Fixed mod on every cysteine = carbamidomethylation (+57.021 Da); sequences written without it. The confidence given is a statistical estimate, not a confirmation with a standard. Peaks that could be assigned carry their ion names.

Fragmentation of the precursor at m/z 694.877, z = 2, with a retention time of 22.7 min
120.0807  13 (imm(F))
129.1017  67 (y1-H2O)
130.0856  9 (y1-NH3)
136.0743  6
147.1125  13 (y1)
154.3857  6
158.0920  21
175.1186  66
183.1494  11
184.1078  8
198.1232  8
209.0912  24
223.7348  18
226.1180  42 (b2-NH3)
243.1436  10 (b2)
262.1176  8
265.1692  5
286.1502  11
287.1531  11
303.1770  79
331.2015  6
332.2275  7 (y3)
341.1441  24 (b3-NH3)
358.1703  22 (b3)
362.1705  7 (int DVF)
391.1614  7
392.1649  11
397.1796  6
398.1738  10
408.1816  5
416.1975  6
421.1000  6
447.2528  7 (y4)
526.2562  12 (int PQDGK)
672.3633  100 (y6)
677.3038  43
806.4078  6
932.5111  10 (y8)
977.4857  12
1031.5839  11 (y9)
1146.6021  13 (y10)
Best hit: NKDVFIPQDGKK 0.99
Explained intensity: 48% | Backbone bonds with an ion: 7 of 11 | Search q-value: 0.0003 | Organism: Mus musculus | Measured neutral mass: 1387.739 Da | Order taken from the database: N1-K2, F5-I6, P7-Q8, G10-K11

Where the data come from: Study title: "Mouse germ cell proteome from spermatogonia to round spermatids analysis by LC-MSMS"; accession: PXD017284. The analysed material came from Mus musculus. Experimental condition: material: male germ cells; fraction: fraction 2. Protease used: trypsin. Run on Q Exactive HF, fragmented with HCD.